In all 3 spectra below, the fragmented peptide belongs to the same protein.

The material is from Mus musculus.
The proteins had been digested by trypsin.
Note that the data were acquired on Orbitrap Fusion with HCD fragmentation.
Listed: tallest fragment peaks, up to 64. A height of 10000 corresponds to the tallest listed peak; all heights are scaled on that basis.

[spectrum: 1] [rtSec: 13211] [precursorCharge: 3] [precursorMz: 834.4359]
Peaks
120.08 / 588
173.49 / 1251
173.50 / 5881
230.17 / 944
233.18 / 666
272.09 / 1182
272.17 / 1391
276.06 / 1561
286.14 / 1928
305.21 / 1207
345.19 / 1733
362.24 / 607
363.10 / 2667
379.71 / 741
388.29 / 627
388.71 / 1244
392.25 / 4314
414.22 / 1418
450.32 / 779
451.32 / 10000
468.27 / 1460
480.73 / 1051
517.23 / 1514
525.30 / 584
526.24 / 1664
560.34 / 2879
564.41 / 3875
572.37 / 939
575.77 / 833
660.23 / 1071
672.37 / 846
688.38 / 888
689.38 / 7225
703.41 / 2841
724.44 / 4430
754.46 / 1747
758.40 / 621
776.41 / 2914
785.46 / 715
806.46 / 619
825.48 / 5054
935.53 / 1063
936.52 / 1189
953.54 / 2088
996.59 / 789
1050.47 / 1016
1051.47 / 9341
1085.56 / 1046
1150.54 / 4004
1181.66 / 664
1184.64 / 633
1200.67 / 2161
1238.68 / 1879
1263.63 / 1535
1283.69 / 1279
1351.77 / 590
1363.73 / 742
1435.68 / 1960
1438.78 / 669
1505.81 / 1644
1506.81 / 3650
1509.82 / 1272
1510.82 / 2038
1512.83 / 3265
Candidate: [+304.2071]-SPAESC[+57.0215]DVLGDIQTC[+57.0215]IK[+304.2071]
Certainty: high, 99%
Close rivals: none in contention
Annotation:
451.32: y1
564.41: y2
724.44: y3
825.48: y4
953.54: y5
1181.66: y7
1238.68: y8
1351.77: y9
392.25: b1
560.34: b3
689.38: b4
776.41: b5
1051.47: b7
1150.54: b8
1263.63: b9
1435.68: b11
935.53: y5-H2O
936.52: y5-NH3
468.27: y5-H2O 2+
758.40: b5-H2O
276.06: C[+57.0215]D internal
286.14: LGD internal
363.10: SC[+57.0215]D internal
660.23: PAESC[+57.0215]D internal
305.21: intact tag

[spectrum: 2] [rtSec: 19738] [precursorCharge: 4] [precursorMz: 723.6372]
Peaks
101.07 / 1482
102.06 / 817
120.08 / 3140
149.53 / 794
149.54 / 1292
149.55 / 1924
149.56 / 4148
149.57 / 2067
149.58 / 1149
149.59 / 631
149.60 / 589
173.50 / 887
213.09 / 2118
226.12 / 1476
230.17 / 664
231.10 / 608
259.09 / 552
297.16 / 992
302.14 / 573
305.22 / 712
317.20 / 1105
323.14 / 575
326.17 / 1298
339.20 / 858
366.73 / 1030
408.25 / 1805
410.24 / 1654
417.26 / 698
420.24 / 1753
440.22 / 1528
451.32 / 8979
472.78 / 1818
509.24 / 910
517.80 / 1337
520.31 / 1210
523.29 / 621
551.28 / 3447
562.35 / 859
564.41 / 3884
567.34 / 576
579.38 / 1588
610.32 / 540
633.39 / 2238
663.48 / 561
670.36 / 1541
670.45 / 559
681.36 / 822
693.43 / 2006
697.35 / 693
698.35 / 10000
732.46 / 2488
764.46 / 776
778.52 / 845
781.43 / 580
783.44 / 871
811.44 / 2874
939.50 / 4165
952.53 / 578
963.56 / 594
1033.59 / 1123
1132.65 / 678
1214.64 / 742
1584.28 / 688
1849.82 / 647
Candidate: [+304.2071]-DMFLQPDLNSLVDFSTANQK[+304.2071]
Certainty: high, 99%
Close rivals: none in contention
Annotation:
451.32: y1
579.38: y2
693.43: y3
764.46: y4
952.53: y6
1214.64: y8
420.24: b1
551.28: b2
698.35: b3
811.44: b4
939.50: b5
562.35: y2-NH3
523.29: a2
670.36: a3
783.44: a4
213.09: PD internal
226.12: QP internal
326.17: PDL internal
339.20: LQP internal
440.22: PDLN internal
101.07: Imm-Q
120.08: Imm-F
305.22: intact tag
Probable co-eluting peptide: [+304.2071]-NTLVTEAVQAPQLAAEAVNVIK[+304.2071] [z=4] - b2 520.31, y2 564.41, b3 633.39, b4 732.46, b7 1033.59, b8 1132.65

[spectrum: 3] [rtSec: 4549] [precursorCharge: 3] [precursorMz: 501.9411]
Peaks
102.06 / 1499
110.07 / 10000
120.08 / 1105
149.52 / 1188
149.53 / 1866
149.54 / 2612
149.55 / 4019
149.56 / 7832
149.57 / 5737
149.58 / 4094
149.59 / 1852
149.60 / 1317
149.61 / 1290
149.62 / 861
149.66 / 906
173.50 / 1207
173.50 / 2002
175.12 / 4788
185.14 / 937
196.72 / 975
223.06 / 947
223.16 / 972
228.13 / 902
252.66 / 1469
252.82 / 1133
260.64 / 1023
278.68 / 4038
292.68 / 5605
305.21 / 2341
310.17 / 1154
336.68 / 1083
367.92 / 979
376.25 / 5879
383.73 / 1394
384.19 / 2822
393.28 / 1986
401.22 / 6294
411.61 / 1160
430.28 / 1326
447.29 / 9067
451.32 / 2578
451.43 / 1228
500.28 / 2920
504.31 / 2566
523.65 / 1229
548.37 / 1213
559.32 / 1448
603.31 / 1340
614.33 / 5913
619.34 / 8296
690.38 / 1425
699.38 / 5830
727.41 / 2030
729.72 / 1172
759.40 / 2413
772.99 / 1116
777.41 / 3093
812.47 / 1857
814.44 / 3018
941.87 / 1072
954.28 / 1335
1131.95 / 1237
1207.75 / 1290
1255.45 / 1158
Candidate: [+304.2071]-AQDASLNVPER
Certainty: high, 99%
Close rivals: none in contention
Annotation:
175.12: y1
401.22: y3
500.28: y4
614.33: y5
727.41: y6
814.44: y7
376.25: b1
504.31: b2
619.34: b3
690.38: b4
777.41: b5
384.19: y3-NH3
759.40: b5-H2O
102.06: Imm-E
305.21: intact tag

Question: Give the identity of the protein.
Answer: Myb-binding protein 1A (Mybbp1a, Q7TPV4).

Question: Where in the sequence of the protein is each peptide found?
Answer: DMFLQPDLNSLVDFSTANQK (410-429), AQDASLNVPER (431-441), SPAESCDVLGDIQTCIK (607-623).

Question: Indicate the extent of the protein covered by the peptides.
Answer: 48/1344 residues (4%).